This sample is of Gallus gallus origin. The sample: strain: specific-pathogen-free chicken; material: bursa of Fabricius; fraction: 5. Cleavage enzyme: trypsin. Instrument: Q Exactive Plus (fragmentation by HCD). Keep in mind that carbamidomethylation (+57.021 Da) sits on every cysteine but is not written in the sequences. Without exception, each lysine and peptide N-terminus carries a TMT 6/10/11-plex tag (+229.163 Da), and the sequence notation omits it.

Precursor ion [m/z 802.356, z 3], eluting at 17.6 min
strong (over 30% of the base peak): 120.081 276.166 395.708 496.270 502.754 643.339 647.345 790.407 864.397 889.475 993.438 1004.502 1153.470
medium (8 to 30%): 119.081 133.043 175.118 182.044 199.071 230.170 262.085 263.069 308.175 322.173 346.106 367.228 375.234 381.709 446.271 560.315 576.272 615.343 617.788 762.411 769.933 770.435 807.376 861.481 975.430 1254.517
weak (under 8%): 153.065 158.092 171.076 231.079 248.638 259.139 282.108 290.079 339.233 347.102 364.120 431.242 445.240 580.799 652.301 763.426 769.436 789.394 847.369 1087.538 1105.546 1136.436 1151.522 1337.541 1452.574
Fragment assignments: {"y8": 864.397, "b4": 790.407, "b6++": 502.754, "b3": 643.339, "y9": 993.438, "b6": 1004.502, "immonium F": 120.081, "b2": 496.270, "b5": 889.475, "y10": 1153.470, "y6": 647.345, "y2": 276.166, "b4++": 395.708, "y1": 175.118, "b3++": 322.173, "intact tag": 230.170, "a4": 762.411, "b1": 367.228, "y7": 807.376, "internal-DM[+15.9949]": 263.069, "y11": 1254.517, "immonium C(cam)": 133.043, "y3": 375.234, "y9-H2O": 975.430, "y5": 560.315, "y4": 446.271, "b7++": 576.272, "internal-TC": 262.085, "a3": 615.343, "a5": 861.481, "b8-H2O++": 617.788, "internal-CEG": 347.102, "internal-CE": 290.079, "b7-CH4SO": 1087.538, "y2-NH3": 259.139, "a1": 339.233, "b5++": 445.240, "y13-CH4SO": 1452.574, "b2++": 248.638, "y10-NH3": 1136.436, "y8-NH3": 847.369, "y1-NH3": 158.092}
Rank 1: HEFFVDM[+15.9949]TCEGCSNAVTR
Match confidence: high, 99%
Mods: oxidation on M7; Elemental formula: C97[13C]4H154N27[15N]O34S3; Calculated monoisotopic mass: 2404.0449 Da; Matched intensity: 85%; Bond coverage: 17 of 17; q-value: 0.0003; Source protein: Copper transport protein ATOX1 (A0A8V0YNQ4); Residues: 16-33; Residues the ladder does not order: none